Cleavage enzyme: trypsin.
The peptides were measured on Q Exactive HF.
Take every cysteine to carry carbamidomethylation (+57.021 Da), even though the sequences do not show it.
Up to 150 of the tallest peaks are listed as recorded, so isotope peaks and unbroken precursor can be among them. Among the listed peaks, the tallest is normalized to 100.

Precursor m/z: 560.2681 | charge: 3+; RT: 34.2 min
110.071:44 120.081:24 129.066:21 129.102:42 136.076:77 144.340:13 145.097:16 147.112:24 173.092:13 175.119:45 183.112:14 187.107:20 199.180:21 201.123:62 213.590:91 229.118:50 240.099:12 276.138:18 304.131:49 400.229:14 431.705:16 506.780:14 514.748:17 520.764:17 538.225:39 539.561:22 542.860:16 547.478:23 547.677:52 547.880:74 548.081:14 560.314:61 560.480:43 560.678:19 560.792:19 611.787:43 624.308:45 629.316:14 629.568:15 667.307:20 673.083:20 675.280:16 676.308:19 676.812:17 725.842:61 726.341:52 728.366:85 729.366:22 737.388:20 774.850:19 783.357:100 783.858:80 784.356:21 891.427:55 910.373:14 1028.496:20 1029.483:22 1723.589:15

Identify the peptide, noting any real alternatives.
IDVEGHHYGPSSPQR [99%]

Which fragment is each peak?
783.357 → y14^2
728.366 → y7
783.858 → y14^2+i
136.076 → immonium Y
201.123 → a2
725.842 → y13^2
891.427 → y8
726.341 → y13^2+i
229.118 → b2
175.119 → y1
110.071 → immonium H
611.787 → y11^2
729.366 → y7+i
784.356 → y14^2+2i
1028.496 → y9
667.307 → y12-H2O^2
774.850 → y14-NH3^2
676.308 → y12^2
676.812 → y12^2+i
514.748 → y9^2
400.229 → y3

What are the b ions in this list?
b2.

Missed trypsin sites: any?
No missed cleavages.